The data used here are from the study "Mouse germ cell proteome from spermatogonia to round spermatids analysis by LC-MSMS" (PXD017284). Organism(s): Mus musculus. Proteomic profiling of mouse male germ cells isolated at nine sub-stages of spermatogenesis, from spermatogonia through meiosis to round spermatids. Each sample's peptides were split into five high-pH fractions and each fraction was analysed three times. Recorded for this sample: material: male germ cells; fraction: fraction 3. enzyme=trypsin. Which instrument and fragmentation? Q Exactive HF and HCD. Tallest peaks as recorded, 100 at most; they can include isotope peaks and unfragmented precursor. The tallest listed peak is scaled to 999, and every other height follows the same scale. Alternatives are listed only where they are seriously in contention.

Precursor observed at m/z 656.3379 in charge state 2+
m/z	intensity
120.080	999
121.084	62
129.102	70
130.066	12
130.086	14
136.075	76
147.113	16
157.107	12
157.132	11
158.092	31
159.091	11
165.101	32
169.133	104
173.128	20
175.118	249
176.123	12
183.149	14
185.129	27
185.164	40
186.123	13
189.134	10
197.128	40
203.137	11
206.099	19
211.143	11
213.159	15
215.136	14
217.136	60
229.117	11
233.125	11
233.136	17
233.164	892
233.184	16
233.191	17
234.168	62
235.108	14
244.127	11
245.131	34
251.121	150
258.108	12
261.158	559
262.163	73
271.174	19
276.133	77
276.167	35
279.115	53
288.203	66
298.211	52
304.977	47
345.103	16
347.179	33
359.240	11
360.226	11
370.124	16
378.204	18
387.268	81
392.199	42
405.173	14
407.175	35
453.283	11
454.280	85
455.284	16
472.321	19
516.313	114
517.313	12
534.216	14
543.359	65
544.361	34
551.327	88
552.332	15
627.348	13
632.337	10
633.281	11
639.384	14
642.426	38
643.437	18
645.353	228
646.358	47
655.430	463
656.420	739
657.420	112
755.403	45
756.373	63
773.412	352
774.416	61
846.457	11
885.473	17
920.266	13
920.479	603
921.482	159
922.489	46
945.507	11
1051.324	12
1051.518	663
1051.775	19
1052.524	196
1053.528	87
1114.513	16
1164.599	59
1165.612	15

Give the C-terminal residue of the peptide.
That is arginine (R).

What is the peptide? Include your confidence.
FLMFQEEVLR (0.99)

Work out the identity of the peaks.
[(120.080, "immonium F"), (233.164, "a2+"), (1051.518, "y8+"), (920.479, "y7+"), (261.158, "b2+"), (773.412, "y6+"), (175.118, "y1+"), (645.353, "y5+"), (1052.524, "y8+ iso1"), (921.482, "y7+ iso1"), (251.121, "internal-MF-CO"), (516.313, "y4+"), (1053.528, "y8+ iso2"), (387.268, "y3+"), (276.133, "internal-FQ"), (262.163, "b2+ iso1"), (288.203, "y2+"), (234.168, "a2+ iso1"), (121.084, "immonium F iso1"), (774.416, "y6+ iso1"), (217.136, "internal-LM-CO"), (1164.599, "y9+"), (279.115, "internal-MF"), (646.358, "y5+ iso1"), (922.489, "y7+ iso2"), (755.403, "y6-H2O+"), (392.199, "b3+"), (185.164, "internal-VL-CO"), (407.175, "internal-MFQ"), (245.131, "internal-LM"), (158.092, "y1-NH3+"), (271.174, "y2-NH3+"), (378.204, "y6-H2O++"), (213.159, "internal-VL"), (1165.612, "y9+ iso1"), (534.216, "internal-FQEE"), (405.173, "internal-FQE"), (627.348, "y5-H2O+"), (258.108, "internal-QE"), (517.313, "y4+ iso1"), (176.123, "y1+ iso1"), (157.107, "y1-H2O+"), (229.117, "internal-EV")]